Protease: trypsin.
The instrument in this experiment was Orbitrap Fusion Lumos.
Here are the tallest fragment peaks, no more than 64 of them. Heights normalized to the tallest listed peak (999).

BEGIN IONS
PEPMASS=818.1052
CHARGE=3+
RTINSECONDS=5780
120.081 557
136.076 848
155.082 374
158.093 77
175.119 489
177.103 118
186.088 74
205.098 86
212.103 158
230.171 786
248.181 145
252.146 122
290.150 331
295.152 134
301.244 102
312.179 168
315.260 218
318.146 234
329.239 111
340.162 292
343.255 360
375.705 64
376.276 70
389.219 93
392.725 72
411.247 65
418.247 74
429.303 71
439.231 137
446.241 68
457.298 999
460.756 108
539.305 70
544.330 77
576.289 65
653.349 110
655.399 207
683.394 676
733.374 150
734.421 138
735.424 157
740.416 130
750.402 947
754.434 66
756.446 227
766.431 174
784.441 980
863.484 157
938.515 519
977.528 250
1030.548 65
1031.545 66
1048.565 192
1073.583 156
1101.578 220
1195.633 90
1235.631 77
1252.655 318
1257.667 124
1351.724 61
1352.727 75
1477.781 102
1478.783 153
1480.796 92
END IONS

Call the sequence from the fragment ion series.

With a charge of 3+, the precursor at m/z 818.1052 amounts to 2451.294 Da as a neutral molecule.

y-ion ladder, read starting at the C-terminus, from H2O plus a proton (19.018):
y1 175.119: +156.101 = R
y2 312.179: +137.060 = H
y3 411.247: +99.068 = V
y4 539.305: +128.058 = Q
y5 653.349: +114.044 = N
y6 750.402: +97.053 = P
y7 863.484: +113.082 = L/I
y8 977.528: +114.044 = N
y9 1048.565: +71.037 = A
y10 1195.633: +147.068 = F
y11 1252.655: +57.022 = G
y12 1351.724: +99.069 = V
MH+ - last y ion: 1100.58 = a gap, left open

From a start of one proton (1.007), the b ions read from the N-terminal end:
b1 343.255: +342.248 = L/I with the terminal +229.16
b2 457.298: +114.043 = N
b4 683.394: +226.096 = perhaps E + P (order unknown)
b5 784.441: +101.047 = T
b7 938.515: +154.074 = perhaps G + P (order unknown)
b8 1101.578: +163.063 = Y
b(n) 1257.667: +156.089 = perhaps R, or G + V (order unknown)

Combined: (tmt)-LN[226.096]T[154.074]YVGFANLPNQVHR. These steps give only the mass of each gap. I and L are not distinguished.

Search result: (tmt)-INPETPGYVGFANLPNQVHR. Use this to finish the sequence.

226.096 Da is PE, whose residues add up to 226.095.
154.074 Da is PG, whose residues add up to 154.074.
Whole peptide: calculated 2451.286 Da, measured 2451.294.

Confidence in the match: 0.99
Annotation: 175.12 [y1 +R]; 312.18 [y2 +H]; 411.25 [y3 +V]; 539.31 [y4 +Q]; 653.35 [y5 +N]; 750.40 [y6 +P]; 375.71 [y6 2+]; 863.48 [y7 +L]; 977.53 [y8 +N]; 1048.57 [y9 +A]; 1195.63 [y10 +F]; 1252.66 [y11 +G]; 1351.72 [y12 +V]; 343.26 [b1 +(tmt)-I]; 457.30 [b2 +N]; 683.39 [b4 +PE]; 784.44 [b5 +T]; 938.52 [b7 +PG]; 1101.58 [b8 +Y]; 1257.67 [b10 +VG]; 158.09 [y1-NH3]; 295.15 [y2-NH3]; 733.37 [y6-NH3]; 1031.55 [y9-NH3]; 1235.63 [y11-NH3]; 766.43 [b5-H2O]; 315.26 [a1]; 429.30 [a2]; 655.40 [a4]; 756.45 [a5]; 1073.58 [a8]; 155.08 [int(PG)]; 177.10 [int(GF-CO)]; 186.09 [int(AN)]; 205.10 [int(GF)]; 212.10 [int(NP)]; 318.15 [int(PGY)]; 340.16 [int(PNQ)]; 439.23 [int(NLPN)]; 446.24 [int(FANL)]; 576.29 [int(PNQVH)]; 120.08 [immonium F]; 136.08 [immonium Y]; 230.17 [cleaved tag]; 1352.73 [y12 isotope]